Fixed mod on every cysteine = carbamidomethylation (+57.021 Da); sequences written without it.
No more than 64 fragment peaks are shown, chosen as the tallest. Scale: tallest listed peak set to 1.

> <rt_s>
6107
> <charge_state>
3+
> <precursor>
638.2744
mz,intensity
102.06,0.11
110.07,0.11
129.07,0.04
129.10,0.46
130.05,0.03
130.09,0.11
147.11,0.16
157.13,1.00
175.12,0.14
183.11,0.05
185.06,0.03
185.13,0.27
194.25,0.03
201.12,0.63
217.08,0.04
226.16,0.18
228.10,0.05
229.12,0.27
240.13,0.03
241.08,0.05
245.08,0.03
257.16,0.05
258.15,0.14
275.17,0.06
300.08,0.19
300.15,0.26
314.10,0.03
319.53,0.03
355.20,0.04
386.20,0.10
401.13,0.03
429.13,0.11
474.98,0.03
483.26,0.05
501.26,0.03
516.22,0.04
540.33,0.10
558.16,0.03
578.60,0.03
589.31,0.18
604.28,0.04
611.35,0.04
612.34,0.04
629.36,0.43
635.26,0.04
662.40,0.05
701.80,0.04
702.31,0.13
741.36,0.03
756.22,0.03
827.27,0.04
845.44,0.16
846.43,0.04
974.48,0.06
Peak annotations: y1 +K (147.11); y2 +Q (275.17); y5 +PKE (629.36); y7 +SE (845.44); y8 +E (974.48); b2 +AL (185.13); b3 +D (300.15); y1-H2O (129.10); y1-NH3 (130.09); y2-H2O (257.16); y2-NH3 (258.15); y3-H2O (386.20); y5-H2O (611.35); y5-NH3 (612.34); y12-H3PO4 2+ (701.80); a2 (157.13); int(LD-CO) (201.12); int(ES) (217.08); int(PK) (226.16); int(LD) (229.12); int(DE) (245.08); int(EPK) (355.20); int(PKEQ) (483.26); imm E (102.06)
Shortlist:
  ALDIDS[Phospho]DEESEPKEQK, 99%
Matched intensity: 72%; Cleavages seen: 7 of 15; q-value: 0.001; Residues whose order the peaks leave open: A1-L2, I4-E8, S10-E11, P12-E14

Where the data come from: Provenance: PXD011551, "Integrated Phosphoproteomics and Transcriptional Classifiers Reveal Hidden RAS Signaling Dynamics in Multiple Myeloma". Biological source: Homo sapiens. Sample conditions: health: multiple myeloma; strain: MM.1S; extract: phosphopeptide enrichment (Fe3+-IMAC). Proteolytic enzyme: trypsin. How were the spectra acquired? On Q Exactive Plus, using HCD.